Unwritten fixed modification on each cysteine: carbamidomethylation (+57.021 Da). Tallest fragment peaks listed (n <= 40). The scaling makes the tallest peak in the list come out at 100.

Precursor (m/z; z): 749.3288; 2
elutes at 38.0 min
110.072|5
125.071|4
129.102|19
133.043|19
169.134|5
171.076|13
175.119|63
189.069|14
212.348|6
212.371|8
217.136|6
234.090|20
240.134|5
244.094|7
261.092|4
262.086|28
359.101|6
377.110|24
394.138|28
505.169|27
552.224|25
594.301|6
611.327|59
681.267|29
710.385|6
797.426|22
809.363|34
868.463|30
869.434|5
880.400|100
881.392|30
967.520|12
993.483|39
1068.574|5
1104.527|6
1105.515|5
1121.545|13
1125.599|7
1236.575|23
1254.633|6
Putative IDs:
1) CTDQIAKEMMDR (confidence 99%)
Mass error: +0.6 ppm
Order taken from the database: C1-T2, M9-D11
Peaks accounted for:
133.043  a1
175.119  y1
234.090  a2
244.094  internal DQ
261.092  internal EM
262.086  b2
359.101  b3-18
377.110  b3
505.169  b4
552.224  y4
681.267  y5
809.363  y6
880.400  y7
993.483  y8
1104.527  y9-17
1121.545  y9
1236.575  y10
Probable co-eluting peptide: IMEGTVASVPPQGGR/2 at m/z 749.89, with y6 611.327, y8 797.426, y9 868.463, y11 1068.574, y12 1125.599, y13 1254.633

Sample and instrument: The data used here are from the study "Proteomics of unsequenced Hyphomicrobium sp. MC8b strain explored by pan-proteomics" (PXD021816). The sample was prepared from Hyphomicrobium sp. MC8b. Conditions of this sample: strain: MC8b; material: cells; medium: mineral minimal medium; time: exponential phase; genome: PRJEB40967. The sample was digested using trypsin. Measurements were performed with Q Exactive HF as the instrument.